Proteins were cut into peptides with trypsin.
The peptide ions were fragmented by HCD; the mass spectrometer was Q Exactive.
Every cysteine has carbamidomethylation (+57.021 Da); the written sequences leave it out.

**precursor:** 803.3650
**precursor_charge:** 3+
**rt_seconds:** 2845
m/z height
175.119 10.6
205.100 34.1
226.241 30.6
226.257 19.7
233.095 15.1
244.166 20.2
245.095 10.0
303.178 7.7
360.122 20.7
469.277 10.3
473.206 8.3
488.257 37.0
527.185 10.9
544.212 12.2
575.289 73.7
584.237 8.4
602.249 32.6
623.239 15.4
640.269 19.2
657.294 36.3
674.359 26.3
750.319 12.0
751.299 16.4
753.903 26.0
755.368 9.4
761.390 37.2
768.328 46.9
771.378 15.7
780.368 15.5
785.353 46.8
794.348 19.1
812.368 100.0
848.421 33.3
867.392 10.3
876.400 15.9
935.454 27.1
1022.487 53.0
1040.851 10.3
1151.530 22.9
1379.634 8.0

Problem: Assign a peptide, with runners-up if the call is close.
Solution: SNNNNIQPM(ox)DLESSSSVSGQQR [0.99]

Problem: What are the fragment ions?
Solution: y1 (175.12) | PM(ox) internal (245.10) | y2 (303.18) | PM(ox)D internal (360.12) | PM(ox)DL internal (473.21) | y4 (488.26) | b5-NH3 (527.19) | b5 (544.21) | y5 (575.29) | PM(ox)DLE internal (602.25) | b6-NH3 (640.27) | b6 (657.29) | y6 (674.36) | y7 (761.39) | b7-NH3 (768.33) | y15-CH4SO^2 (780.37) | b7 (785.35) | y15^2 (812.37) | y8 (848.42) | y16-H2O^2 (867.39) | y16^2 (876.40) | y9 (935.45) | y10 (1022.49) | y11 (1151.53) | y13 (1379.63)